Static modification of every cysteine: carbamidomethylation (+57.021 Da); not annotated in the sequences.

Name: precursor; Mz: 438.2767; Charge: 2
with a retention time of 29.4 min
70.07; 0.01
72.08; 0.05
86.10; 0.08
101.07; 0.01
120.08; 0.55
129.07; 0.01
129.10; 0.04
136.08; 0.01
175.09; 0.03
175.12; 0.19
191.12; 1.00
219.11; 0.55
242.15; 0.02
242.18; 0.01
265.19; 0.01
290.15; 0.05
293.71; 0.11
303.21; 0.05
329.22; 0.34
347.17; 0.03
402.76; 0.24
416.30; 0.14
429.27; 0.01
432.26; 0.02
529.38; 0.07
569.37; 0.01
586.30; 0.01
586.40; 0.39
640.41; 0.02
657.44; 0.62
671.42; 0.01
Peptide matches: {"AFAGLLKR": 0.99}
Modifications: none
Elemental formula: C41H70N12O9
Monoisotopic mass: 874.5389 Da
Bond coverage: 7 of 7
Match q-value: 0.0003
Measured neutral mass: 874.539 Da
Order taken from the database: none
Annotation:
191.12 → a2
657.44 → y6
219.11 → b2
120.08 → F immonium
586.40 → y5
329.22 → y6^2+
402.76 → y7^2+
175.12 → y1
416.30 → y3
293.71 → y5^2+
86.10 → L/I immonium
529.38 → y4
290.15 → b3
303.21 → y2
347.17 → b4
640.41 → y6-17
242.15 → int. AGL
265.19 → y4^2+
101.07 → int. AG-28
242.18 → int. LK
429.27 → precursor-18^2+
129.07 → int. AG
569.37 → y5-17

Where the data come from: Peptides were produced with trypsin as the protease.